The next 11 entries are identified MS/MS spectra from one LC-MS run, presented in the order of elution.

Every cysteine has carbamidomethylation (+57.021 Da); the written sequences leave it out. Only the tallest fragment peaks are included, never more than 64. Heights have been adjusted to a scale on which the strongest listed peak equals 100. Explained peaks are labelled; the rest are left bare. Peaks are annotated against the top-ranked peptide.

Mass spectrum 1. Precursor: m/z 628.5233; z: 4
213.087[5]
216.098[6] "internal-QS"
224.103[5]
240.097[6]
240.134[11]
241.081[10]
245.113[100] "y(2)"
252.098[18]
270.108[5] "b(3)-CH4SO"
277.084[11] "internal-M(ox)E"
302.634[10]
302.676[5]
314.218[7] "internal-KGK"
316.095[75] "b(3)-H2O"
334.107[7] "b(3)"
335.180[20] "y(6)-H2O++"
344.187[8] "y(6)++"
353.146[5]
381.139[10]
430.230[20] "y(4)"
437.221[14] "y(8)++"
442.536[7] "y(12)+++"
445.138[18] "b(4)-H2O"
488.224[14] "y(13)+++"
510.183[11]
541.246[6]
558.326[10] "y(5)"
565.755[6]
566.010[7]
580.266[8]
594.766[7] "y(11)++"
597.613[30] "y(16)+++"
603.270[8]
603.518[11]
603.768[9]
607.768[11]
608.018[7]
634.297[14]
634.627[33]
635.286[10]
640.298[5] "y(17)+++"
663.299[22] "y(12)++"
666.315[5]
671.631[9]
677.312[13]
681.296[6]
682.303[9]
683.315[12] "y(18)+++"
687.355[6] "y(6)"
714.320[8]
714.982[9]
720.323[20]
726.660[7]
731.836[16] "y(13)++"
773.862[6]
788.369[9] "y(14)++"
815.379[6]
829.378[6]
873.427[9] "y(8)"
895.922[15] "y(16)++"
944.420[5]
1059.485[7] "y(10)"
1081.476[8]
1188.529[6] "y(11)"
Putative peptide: EGM(ox)EEQSQLHHEGEGEEKGKPE picked at isotope +1
Match probability: 0.95
Cleavages seen: 14 of 21 | Protein's organism: Echinococcus multilocularis

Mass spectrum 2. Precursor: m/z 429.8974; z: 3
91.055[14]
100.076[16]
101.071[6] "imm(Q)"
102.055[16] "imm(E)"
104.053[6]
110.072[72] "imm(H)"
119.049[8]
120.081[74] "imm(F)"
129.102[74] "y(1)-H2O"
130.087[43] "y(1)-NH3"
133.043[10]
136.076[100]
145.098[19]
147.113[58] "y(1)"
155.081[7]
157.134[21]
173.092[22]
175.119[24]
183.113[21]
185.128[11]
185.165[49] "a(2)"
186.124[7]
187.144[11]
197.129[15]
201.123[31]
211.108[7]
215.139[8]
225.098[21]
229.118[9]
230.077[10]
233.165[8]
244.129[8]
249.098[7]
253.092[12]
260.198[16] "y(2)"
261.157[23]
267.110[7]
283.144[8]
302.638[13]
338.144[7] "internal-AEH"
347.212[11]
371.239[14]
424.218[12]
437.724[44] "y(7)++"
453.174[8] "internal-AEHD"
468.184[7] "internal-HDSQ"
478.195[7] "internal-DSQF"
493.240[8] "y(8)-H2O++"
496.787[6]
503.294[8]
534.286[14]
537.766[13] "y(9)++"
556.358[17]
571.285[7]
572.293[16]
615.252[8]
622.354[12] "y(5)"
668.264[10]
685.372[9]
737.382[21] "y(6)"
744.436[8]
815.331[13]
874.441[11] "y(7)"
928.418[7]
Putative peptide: VLAEHDSQFLK picked at isotope +1
Match probability: 0.99
Cleavages seen: 6 of 10 | Protein's organism: Echinococcus multilocularis

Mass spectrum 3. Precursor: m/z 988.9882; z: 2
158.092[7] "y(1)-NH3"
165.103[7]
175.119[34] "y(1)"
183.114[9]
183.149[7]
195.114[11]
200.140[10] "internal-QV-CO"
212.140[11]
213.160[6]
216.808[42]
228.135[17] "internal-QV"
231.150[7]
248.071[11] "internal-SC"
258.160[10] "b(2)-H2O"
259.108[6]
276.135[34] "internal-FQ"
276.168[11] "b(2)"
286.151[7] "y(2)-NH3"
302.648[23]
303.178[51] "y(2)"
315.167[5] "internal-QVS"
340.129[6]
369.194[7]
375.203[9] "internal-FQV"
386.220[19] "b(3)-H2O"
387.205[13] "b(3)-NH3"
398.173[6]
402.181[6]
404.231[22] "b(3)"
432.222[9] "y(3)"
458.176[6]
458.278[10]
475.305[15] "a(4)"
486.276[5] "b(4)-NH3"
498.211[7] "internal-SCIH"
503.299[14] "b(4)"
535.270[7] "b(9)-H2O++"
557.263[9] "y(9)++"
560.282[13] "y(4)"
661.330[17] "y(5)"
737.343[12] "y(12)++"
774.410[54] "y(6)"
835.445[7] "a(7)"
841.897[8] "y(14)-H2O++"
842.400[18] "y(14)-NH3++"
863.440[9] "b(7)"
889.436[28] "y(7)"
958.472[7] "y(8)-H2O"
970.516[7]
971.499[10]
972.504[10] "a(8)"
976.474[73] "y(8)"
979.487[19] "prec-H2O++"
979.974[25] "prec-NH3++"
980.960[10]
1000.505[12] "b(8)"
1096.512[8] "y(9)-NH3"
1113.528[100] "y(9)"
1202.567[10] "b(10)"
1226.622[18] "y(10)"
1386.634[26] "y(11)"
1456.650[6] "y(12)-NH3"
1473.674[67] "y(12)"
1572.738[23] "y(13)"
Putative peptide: KFQVSCIHSDLTQEQR picked at isotope +1
Match probability: 0.99
Cleavages seen: 14 of 15 | Protein's organism: Echinococcus multilocularis

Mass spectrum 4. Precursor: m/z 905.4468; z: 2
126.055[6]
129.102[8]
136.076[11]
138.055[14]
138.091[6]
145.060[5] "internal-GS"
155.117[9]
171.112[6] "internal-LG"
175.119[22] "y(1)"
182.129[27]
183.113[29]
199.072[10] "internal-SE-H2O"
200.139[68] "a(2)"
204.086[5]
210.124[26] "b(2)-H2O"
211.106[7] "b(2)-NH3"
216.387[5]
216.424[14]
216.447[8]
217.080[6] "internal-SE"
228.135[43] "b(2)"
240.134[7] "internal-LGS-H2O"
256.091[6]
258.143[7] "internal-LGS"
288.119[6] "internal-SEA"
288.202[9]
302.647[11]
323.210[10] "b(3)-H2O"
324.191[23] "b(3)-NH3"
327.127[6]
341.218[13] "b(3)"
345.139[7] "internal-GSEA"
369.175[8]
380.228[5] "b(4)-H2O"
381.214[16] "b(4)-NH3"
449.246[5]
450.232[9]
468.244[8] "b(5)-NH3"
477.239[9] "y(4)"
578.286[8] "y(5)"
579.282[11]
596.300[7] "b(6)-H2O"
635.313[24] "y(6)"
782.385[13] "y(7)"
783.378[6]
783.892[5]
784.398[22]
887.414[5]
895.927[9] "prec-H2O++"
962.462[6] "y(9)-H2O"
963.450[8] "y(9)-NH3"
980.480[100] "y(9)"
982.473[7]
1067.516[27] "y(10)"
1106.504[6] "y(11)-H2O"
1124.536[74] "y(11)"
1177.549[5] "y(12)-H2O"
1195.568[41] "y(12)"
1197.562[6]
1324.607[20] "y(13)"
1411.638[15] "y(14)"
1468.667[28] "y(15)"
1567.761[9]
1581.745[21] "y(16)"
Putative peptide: QVLGSEAGSPTFGTSSQR picked at isotope +1
Match probability: 0.99
Cleavages seen: 13 of 17 | Protein's organism: Echinococcus multilocularis

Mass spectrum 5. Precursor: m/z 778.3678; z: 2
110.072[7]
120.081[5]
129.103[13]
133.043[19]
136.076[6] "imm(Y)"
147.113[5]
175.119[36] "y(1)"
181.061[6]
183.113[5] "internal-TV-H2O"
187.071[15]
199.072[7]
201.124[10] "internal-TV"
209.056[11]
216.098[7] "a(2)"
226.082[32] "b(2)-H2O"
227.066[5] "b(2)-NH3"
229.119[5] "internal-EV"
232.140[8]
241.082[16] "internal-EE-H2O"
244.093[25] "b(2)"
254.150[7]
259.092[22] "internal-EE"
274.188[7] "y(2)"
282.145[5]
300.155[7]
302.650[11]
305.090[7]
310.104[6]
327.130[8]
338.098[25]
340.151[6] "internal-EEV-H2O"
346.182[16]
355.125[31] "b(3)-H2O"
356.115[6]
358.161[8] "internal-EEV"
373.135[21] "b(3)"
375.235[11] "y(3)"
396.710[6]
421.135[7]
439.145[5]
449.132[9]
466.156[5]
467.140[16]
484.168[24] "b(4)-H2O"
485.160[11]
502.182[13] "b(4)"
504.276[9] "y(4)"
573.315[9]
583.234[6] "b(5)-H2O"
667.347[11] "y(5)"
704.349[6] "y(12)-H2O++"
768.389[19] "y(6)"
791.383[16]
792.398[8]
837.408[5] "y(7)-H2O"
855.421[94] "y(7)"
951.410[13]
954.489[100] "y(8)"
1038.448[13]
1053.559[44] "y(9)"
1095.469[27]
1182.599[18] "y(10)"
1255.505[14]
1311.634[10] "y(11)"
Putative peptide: ENEEVVSTYETVR picked at isotope +1
Match probability: 0.99
Cleavages seen: 11 of 12 | Protein's organism: Echinococcus multilocularis

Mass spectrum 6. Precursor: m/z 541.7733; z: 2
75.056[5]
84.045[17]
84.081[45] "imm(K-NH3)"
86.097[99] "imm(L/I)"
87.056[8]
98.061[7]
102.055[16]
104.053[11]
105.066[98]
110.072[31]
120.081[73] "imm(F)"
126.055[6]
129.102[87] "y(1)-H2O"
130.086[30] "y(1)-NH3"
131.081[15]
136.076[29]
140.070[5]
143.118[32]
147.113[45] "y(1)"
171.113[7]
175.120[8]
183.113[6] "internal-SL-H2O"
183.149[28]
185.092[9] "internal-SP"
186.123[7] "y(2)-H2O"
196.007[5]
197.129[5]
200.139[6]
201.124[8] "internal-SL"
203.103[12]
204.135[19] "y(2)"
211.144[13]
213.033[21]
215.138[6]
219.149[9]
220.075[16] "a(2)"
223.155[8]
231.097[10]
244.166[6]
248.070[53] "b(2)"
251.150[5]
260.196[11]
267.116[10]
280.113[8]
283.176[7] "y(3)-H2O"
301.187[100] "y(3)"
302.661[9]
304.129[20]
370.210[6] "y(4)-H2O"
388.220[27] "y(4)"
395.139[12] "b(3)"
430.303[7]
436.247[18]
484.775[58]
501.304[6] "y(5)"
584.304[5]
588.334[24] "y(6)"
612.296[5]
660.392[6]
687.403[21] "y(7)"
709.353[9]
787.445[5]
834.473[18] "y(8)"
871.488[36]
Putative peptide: SCFVSLSPGK picked at isotope +1
Match probability: 0.99
Cleavages seen: 8 of 9 | Protein's organism: Echinococcus multilocularis

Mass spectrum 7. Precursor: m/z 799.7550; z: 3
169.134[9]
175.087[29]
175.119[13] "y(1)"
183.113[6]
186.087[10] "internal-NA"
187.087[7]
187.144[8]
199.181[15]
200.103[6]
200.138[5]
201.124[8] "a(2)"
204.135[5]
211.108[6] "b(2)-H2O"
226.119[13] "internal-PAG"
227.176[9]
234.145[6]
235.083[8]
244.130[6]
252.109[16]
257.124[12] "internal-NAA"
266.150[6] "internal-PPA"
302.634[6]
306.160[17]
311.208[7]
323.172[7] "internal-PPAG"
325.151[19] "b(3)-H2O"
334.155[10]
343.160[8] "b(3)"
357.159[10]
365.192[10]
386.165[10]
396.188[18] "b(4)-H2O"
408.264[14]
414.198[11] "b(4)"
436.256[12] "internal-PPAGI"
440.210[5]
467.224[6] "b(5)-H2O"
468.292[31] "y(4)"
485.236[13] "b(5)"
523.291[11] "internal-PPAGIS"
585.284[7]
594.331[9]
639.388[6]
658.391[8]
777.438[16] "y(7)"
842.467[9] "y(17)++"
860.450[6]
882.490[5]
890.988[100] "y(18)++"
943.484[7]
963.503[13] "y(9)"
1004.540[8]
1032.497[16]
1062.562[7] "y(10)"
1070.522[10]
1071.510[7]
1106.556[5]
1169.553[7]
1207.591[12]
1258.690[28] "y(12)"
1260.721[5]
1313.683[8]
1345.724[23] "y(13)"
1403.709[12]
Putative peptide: EVNAAMPPAGISPVVADTAHPPVR picked at isotope +1
Match probability: 0.99
Cleavages seen: 12 of 23 | Protein's organism: Echinococcus multilocularis

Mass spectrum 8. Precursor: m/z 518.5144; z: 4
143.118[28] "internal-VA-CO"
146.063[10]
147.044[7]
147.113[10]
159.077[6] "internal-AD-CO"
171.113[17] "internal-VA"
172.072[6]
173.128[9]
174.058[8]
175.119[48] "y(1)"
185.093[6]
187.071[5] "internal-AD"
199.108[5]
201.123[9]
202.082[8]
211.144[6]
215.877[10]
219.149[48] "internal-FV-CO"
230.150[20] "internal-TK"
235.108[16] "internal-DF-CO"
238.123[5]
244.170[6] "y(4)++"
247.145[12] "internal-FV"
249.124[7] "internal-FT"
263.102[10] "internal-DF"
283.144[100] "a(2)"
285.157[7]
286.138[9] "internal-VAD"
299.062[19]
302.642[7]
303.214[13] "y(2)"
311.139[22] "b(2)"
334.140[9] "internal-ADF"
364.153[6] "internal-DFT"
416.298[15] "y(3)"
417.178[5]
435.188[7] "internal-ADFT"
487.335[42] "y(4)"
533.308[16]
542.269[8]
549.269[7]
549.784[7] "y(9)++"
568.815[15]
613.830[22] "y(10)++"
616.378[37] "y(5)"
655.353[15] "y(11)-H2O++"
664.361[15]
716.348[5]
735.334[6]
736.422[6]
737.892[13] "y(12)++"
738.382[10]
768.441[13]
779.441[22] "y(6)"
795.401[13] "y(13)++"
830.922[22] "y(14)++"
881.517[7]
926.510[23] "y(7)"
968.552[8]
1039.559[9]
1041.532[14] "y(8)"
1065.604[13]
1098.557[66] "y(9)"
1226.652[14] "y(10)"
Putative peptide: YFVADFTKGDFYEALKR picked at isotope +1
Match probability: 0.99
Cleavages seen: 14 of 16 | Protein's organism: Echinococcus multilocularis

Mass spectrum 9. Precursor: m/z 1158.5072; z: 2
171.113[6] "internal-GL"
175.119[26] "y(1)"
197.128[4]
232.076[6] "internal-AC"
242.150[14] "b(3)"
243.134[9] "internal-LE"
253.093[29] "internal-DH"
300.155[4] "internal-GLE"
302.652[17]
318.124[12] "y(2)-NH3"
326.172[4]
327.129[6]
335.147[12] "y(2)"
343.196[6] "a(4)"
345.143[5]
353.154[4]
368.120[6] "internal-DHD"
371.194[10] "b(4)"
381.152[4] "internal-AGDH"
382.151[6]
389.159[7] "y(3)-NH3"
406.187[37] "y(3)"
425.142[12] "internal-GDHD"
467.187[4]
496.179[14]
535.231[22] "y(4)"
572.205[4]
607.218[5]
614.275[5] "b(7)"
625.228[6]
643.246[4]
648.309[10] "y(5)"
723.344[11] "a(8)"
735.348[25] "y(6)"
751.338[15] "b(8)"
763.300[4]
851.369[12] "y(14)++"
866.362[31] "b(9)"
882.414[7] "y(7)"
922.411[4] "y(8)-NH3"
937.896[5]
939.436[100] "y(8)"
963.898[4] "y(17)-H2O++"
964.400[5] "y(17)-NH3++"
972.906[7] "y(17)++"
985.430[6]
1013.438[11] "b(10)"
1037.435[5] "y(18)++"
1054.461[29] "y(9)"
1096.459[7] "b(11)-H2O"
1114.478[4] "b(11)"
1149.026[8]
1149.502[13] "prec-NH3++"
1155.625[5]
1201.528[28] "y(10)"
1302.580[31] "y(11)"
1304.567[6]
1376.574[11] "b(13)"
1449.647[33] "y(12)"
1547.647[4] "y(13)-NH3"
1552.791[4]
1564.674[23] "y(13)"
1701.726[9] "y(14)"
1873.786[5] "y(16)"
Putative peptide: AGLEAGDHDFTFDGFSIEACR picked at isotope +1
Match probability: 0.99
Cleavages seen: 17 of 20 | Protein's organism: Echinococcus multilocularis

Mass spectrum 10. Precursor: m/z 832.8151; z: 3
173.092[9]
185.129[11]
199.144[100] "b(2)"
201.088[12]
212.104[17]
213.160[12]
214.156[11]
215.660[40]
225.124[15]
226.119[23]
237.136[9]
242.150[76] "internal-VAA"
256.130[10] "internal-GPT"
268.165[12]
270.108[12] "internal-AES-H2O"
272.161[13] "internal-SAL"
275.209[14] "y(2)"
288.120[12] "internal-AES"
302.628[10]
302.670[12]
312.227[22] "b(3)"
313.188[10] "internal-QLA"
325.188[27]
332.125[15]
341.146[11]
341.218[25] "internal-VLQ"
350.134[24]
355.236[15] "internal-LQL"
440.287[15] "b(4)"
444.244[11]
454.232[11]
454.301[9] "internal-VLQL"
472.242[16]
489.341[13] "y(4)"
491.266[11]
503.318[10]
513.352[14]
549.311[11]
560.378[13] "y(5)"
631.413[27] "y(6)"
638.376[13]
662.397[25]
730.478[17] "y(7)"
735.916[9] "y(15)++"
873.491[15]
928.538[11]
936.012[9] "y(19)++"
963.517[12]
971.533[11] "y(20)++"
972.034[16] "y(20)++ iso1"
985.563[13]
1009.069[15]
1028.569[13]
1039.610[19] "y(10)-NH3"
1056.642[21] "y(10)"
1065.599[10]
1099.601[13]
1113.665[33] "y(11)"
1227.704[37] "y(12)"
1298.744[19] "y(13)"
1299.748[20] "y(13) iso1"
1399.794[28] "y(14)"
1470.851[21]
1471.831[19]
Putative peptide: VVLQLAESALATANGPTQVAATLKK picked at isotope +2
Match probability: 0.99
Cleavages seen: 16 of 24 | Protein's organism: Echinococcus multilocularis

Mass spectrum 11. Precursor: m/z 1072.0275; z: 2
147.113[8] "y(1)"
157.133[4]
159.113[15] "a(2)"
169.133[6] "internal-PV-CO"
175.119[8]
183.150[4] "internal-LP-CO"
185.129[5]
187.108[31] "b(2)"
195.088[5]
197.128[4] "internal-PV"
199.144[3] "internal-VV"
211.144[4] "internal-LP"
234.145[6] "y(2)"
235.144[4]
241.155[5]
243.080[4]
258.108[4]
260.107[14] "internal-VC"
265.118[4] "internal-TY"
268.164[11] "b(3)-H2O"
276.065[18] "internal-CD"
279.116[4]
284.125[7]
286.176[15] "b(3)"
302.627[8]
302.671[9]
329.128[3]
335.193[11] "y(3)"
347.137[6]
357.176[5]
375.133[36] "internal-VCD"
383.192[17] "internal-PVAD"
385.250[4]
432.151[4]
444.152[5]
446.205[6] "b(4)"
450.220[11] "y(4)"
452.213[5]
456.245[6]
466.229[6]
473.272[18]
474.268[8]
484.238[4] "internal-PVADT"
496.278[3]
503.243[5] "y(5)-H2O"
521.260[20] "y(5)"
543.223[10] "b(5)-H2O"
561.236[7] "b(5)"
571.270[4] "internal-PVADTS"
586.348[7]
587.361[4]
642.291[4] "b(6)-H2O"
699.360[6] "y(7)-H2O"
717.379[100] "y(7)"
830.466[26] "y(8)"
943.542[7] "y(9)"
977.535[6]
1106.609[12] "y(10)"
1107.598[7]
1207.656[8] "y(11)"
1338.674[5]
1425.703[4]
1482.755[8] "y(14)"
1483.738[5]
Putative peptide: SVVCDVGSMTYLLPVADTSK picked at isotope +1
Match probability: 0.99
Cleavages seen: 15 of 19 | Protein's organism: Echinococcus multilocularis

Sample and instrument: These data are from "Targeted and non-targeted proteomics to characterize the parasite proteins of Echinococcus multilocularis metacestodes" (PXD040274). Origin (species): Echinococcus multilocularis. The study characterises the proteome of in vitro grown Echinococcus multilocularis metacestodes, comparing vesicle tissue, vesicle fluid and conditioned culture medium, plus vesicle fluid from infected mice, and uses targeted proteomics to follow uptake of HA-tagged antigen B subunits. Vesicle tissue lysed in 8 M urea, reduced, alkylated, short SDS-PAGE, lane cut into five slices, in-gel trypsin digestion; nanoLC C18 40-min gradient on Q Exactive, data-dependent top-10 label-free acquisition. Experimental condition: material: metacestode vesicle tissue; method: nanoLC C18, Q Exactive, data-dependent label-free. Enzyme used for proteolysis: trypsin. Precursors were fragmented using HCD.